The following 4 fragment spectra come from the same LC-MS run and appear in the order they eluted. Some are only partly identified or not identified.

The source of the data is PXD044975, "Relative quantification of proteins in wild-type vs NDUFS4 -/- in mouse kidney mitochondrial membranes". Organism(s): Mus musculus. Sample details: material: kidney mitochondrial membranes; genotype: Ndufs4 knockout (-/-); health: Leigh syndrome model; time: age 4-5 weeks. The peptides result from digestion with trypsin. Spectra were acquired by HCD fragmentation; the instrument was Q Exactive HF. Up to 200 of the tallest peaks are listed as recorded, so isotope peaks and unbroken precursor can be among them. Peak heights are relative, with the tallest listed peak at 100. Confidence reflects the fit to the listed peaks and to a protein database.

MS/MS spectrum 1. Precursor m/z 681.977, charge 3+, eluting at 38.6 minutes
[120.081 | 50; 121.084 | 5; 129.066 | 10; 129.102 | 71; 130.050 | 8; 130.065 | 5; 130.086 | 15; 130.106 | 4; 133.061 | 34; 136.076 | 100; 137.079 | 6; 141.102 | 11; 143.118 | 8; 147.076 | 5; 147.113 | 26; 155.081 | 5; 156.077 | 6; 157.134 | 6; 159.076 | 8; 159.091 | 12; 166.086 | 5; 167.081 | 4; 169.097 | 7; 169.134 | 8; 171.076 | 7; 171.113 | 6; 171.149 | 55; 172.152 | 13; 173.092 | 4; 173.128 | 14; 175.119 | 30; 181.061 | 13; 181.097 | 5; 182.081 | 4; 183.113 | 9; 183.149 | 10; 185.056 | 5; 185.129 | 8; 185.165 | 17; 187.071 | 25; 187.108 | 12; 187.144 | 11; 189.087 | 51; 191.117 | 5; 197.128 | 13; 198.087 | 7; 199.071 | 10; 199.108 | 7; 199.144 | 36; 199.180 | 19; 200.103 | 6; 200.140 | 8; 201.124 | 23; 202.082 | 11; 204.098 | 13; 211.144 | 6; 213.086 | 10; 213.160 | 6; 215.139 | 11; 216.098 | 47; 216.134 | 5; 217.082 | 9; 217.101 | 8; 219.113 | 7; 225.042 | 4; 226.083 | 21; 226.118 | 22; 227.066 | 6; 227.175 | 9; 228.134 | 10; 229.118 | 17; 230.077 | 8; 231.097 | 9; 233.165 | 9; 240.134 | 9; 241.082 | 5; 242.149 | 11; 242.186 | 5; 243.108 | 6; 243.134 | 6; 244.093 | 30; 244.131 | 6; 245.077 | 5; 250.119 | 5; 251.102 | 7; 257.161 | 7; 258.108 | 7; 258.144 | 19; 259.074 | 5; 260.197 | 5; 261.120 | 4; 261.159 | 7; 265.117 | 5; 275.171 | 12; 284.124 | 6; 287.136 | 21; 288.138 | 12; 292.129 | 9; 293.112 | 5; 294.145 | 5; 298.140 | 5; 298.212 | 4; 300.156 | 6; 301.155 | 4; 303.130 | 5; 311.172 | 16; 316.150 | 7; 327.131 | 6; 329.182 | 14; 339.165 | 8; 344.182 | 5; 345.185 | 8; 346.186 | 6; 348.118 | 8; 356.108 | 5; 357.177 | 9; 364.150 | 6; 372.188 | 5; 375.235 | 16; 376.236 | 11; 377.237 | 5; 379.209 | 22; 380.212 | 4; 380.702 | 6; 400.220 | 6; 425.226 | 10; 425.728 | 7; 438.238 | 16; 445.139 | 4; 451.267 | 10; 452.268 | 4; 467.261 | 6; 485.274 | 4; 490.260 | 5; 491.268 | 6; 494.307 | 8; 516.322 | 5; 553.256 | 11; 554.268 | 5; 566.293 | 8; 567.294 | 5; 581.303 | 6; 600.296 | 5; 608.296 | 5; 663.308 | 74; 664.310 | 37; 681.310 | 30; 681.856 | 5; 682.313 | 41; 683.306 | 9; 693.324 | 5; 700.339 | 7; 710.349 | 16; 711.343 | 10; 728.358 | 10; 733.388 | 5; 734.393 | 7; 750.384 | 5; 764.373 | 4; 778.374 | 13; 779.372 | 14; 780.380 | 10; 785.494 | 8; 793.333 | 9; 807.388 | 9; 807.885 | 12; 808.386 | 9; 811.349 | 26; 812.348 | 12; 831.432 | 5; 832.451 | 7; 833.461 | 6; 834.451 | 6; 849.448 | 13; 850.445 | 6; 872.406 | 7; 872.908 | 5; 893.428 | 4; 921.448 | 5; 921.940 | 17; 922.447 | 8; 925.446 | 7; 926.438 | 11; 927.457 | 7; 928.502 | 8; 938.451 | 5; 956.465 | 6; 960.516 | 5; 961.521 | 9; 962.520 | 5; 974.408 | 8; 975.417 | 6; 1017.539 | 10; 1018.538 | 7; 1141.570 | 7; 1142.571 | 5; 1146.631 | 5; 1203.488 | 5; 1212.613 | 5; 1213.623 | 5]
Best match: ENIKNEIDNYEEDYQK
Conf.: almost certain
Fragment matches:
147.113: y1
275.171: y2
438.238: y3
553.256: y4
811.349: y6
974.408: y7
1203.488: y9
244.093: b2
357.177: b3
485.274: b4
728.358: b6
956.465: b8
129.102: y1-H2O
130.086: y1-NH3
257.161: y2-H2O
258.144: y2-NH3
793.333: y6-H2O
226.083: b2-H2O
227.066: b2-NH3
339.165: b3-H2O
467.261: b4-H2O
581.303: b5-H2O
710.349: b6-H2O
938.451: b8-H2O
216.098: a2
329.182: a3
372.188: internal KNE
136.076: imm. Y
137.079: imm. Y isotope
217.101: a2 isotope
812.348: y6 isotope
975.417: y7 isotope

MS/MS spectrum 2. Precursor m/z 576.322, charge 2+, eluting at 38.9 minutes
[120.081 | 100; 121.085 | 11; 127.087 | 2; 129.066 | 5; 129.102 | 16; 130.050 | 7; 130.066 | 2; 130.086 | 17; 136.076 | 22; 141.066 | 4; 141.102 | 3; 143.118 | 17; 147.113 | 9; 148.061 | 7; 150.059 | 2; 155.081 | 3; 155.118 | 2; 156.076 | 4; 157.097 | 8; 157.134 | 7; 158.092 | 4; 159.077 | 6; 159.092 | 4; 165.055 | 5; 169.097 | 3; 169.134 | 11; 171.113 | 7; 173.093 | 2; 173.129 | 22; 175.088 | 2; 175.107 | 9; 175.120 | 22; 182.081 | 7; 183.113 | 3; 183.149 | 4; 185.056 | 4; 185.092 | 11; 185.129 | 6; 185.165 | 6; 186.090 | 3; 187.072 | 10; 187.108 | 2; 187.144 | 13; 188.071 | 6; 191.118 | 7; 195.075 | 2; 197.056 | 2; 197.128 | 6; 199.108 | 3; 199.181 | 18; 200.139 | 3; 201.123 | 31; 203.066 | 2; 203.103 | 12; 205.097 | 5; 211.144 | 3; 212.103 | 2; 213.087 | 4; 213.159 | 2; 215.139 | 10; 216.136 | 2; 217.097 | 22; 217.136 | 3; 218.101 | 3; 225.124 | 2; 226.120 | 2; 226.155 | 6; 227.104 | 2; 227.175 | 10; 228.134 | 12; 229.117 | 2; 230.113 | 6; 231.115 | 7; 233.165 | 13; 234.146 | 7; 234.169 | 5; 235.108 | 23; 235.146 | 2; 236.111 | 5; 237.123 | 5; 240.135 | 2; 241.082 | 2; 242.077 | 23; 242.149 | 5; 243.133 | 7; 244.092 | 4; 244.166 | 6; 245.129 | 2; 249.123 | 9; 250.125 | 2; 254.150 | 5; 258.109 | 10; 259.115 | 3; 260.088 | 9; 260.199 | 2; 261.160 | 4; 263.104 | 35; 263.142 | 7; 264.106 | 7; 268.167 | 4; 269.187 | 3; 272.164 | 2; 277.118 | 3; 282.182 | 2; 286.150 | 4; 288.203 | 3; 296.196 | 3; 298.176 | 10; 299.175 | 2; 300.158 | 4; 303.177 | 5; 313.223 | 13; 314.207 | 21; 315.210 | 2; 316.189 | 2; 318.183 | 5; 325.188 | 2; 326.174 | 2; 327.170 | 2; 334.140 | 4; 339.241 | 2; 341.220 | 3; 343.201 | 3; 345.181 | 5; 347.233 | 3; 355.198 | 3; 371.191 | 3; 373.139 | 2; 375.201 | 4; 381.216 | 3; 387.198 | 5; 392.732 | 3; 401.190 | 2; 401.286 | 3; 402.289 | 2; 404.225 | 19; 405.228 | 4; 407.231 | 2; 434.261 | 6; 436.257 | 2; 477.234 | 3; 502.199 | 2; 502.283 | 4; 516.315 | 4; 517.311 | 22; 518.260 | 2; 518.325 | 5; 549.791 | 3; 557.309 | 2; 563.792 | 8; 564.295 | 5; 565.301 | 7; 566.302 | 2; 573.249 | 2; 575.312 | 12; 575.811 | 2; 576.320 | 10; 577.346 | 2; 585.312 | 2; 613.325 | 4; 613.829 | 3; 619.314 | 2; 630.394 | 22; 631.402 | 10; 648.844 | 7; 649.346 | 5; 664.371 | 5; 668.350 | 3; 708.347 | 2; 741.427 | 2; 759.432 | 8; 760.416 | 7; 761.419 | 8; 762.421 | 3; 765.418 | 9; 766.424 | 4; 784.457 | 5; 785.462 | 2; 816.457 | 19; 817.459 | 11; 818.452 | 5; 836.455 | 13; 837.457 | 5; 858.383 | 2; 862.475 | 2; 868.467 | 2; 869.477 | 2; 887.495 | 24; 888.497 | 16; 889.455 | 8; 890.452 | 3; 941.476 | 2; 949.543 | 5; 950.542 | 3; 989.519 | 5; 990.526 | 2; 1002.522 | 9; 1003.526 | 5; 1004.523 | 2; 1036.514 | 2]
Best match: TTIATVMSLSK
Conf.: highly likely
Fragment matches:
147.113: y1
234.146: y2
347.233: y3
434.261: y4
565.301: y5
664.371: y6
765.418: y7
836.455: y8
949.543: y9
203.103: b2
316.189: b3
129.102: y1-H2O
130.086: y1-NH3
216.136: y2-H2O
818.452: y8-H2O
185.092: b2-H2O
298.176: b3-H2O
175.107: a2
576.320: precursor++
566.302: y5 isotope
766.424: y7 isotope
837.457: y8 isotope
950.542: y9 isotope

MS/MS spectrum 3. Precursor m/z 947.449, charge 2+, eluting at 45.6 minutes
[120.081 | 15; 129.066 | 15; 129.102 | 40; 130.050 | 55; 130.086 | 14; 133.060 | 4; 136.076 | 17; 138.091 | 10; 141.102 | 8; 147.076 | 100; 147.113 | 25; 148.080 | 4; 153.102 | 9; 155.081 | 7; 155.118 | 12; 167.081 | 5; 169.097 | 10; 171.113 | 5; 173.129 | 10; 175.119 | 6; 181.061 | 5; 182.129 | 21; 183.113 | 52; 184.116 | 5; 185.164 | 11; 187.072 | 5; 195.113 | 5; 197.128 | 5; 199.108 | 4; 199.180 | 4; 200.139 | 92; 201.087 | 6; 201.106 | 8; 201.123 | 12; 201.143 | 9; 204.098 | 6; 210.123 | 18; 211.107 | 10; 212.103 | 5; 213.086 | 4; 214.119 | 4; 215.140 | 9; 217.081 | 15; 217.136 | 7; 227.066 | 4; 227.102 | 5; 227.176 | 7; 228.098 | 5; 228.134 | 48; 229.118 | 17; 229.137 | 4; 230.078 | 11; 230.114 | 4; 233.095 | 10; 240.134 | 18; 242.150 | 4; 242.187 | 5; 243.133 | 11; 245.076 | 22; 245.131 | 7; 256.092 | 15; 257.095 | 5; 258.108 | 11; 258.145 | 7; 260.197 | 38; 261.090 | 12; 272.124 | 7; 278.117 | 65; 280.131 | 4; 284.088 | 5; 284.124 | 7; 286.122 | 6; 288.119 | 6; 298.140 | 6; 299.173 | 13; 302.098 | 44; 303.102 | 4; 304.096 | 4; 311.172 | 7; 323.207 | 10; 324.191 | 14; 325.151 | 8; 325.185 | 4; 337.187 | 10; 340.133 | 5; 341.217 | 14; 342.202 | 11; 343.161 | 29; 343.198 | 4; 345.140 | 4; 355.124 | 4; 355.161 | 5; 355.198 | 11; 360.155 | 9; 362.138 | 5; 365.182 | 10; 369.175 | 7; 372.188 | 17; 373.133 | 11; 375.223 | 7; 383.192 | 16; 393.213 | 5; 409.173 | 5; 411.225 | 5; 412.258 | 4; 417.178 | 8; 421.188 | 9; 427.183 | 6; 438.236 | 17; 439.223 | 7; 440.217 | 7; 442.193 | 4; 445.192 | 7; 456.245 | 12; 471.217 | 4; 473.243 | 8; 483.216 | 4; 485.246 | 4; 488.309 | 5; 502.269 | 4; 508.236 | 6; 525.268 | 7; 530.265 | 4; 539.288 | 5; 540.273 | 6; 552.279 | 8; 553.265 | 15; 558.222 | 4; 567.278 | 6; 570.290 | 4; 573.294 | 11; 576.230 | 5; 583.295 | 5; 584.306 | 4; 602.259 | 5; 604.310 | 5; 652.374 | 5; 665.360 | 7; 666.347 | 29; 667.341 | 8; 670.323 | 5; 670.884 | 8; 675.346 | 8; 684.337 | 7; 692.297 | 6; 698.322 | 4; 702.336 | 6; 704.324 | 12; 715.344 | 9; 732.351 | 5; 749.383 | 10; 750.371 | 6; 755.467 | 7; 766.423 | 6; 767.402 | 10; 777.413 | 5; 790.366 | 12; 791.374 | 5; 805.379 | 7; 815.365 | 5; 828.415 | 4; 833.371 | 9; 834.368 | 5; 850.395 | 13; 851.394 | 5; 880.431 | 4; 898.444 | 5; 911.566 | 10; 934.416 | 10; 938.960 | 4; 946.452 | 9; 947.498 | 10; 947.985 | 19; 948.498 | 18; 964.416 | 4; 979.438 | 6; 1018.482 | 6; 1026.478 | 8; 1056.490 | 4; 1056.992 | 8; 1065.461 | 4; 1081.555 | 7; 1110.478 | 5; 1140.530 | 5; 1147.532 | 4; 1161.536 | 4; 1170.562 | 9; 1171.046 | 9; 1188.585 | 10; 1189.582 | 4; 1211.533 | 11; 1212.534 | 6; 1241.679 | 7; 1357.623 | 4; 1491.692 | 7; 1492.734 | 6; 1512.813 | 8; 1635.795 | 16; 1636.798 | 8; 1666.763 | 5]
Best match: QVLDNLTMEKSDLEMQ
Conf.: highly likely
Fragment matches:
147.076: y1
278.117: y2
850.395: y7
979.438: y8
1110.478: y9
1211.533: y10
1666.763: y14
228.134: b2
341.217: b3
456.245: b4
570.290: b5
129.066: y1-H2O
130.050: y1-NH3
261.090: y2-NH3
833.371: y7-NH3
210.123: b2-H2O
211.107: b2-NH3
323.207: b3-H2O
324.191: b3-NH3
438.236: b4-H2O
439.223: b4-NH3
552.279: b5-H2O
553.265: b5-NH3
665.360: b6-H2O
666.347: b6-NH3
1357.623: b12-NH3
200.139: a2
343.161: internal LDN
362.138: internal TME
445.192: internal SDLE
148.080: y1 isotope
229.137: b2 isotope
834.368: y7-NH3 isotope
851.394: y7 isotope
1212.534: y10 isotope

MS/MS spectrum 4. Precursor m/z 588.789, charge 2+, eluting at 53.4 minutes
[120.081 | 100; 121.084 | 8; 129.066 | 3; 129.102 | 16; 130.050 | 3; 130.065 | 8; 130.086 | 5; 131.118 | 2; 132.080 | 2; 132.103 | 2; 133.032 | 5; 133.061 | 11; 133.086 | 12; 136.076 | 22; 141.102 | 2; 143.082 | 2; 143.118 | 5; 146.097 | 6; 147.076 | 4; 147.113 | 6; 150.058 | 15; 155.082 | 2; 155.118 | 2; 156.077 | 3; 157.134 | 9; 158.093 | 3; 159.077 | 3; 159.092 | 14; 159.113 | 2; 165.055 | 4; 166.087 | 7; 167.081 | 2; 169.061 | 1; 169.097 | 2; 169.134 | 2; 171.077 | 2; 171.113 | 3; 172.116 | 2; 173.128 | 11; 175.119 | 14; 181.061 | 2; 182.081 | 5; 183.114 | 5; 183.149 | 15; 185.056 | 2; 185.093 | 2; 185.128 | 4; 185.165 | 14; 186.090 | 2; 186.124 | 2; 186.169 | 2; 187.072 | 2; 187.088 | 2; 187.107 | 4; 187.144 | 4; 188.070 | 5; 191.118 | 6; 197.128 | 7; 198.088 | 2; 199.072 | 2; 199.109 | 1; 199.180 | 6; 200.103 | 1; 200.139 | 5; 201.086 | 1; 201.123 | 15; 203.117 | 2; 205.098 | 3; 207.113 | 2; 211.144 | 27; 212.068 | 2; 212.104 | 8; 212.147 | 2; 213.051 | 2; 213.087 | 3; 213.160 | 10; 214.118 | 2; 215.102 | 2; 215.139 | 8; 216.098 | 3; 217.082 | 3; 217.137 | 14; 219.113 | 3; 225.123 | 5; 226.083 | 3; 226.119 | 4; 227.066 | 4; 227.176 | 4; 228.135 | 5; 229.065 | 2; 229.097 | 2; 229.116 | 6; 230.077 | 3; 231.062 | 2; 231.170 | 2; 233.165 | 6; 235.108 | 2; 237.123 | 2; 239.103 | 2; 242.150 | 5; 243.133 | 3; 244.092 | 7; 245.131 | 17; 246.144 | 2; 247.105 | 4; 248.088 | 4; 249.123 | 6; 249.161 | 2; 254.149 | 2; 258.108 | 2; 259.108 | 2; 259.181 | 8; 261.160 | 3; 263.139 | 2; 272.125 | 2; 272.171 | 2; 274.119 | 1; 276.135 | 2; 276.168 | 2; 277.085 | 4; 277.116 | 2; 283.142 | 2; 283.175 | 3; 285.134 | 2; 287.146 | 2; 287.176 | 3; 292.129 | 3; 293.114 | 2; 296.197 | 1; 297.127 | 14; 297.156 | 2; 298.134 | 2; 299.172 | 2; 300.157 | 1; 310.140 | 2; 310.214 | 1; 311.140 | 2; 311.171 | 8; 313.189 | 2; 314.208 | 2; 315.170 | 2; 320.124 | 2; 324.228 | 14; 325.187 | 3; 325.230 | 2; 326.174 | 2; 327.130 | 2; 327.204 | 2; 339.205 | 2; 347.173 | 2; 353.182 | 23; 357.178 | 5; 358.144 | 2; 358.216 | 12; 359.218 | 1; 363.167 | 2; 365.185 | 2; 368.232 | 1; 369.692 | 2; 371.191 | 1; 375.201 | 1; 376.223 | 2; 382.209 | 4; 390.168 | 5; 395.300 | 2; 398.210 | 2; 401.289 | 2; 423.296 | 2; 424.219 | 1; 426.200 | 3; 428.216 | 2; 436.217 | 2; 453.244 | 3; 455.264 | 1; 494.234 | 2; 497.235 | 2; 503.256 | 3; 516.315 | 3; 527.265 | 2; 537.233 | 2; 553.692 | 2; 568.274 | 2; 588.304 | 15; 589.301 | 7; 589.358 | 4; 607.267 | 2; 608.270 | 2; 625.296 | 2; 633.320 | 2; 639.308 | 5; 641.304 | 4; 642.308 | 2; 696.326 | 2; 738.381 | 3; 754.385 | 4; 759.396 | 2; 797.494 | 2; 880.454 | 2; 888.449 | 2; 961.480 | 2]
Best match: ALQDPNVAAFM
Conf.: about even
Fragment matches:
150.058: y1
297.127: y2
185.128: b2
313.189: b3
428.216: b4
639.308: b6
738.381: b7
880.454: b9
157.134: a2
242.150: internal VAA
311.171: internal PNV
327.130: internal DPN
357.178: internal LQD
382.209: internal PNVA
426.200: internal DPNV
453.244: internal PNVAA
120.081: imm. F
121.084: imm. F isotope